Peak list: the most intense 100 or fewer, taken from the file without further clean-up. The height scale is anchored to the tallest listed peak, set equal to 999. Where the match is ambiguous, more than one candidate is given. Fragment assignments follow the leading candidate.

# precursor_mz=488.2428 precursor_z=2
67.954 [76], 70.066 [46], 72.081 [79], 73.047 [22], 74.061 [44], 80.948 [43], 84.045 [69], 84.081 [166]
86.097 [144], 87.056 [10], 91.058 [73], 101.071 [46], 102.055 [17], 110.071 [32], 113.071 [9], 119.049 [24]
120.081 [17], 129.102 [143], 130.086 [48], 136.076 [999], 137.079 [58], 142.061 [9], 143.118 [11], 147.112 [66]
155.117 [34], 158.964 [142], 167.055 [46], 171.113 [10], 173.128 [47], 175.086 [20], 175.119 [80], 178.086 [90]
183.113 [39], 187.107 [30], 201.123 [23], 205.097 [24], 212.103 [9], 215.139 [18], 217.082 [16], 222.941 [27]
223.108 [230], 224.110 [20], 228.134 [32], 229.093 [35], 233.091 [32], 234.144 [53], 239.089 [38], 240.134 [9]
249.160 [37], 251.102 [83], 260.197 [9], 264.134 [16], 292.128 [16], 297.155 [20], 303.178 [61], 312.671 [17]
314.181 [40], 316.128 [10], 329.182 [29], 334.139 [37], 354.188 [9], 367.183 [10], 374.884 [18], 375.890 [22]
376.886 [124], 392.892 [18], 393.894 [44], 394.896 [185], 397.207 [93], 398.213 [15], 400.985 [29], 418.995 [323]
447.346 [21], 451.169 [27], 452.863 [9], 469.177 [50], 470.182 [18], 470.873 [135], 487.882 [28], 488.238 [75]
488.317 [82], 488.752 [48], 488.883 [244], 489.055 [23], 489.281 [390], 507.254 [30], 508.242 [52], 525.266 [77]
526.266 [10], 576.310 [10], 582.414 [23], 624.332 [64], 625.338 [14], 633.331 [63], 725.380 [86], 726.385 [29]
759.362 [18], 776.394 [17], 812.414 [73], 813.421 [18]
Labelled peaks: {"147.112": "y1", "234.144": "y2", "397.207": "y3", "525.266": "y4", "624.332": "y5", "312.671": "y5²⁺", "725.380": "y6", "812.414": "y7", "251.102": "b2", "129.102": "y1-H2O", "130.086": "y1-NH3", "507.254": "y4-H2O", "508.242": "y4-NH3", "354.188": "y6-H2O²⁺", "233.091": "b2-H2O", "334.139": "b3-H2O", "223.108": "a2", "173.128": "int(TV-CO)", "183.113": "int(TV-H2O)", "201.123": "int(TV)", "228.134": "int(VQ)", "264.134": "int(QY-CO)", "292.128": "int(QY)", "329.182": "int(TVQ)", "72.081": "immonium V", "74.061": "immonium T", "84.045": "immonium Q-NH3", "84.081": "immonium K-NH3", "101.071": "immonium Q", "136.076": "immonium Y", "137.079": "immonium Y iso1", "224.110": "a2 iso1", "398.213": "y3 iso1", "526.266": "y4 iso1", "625.338": "y5 iso1", "726.385": "y6 iso1", "813.421": "y7 iso1"}
Possible peptides: {"YSTVQYSK": 0.99}
Mods: none | Calculated mass: 974.4709 Da | Bond coverage: 7 of 7 | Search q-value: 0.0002 | Order taken from the database: none

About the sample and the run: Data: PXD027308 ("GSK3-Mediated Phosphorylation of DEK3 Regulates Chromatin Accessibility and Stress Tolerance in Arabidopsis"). The sample originates from Arabidopsis thaliana. Digestion: trypsin. Which instrument and fragmentation? Q Exactive and HCD.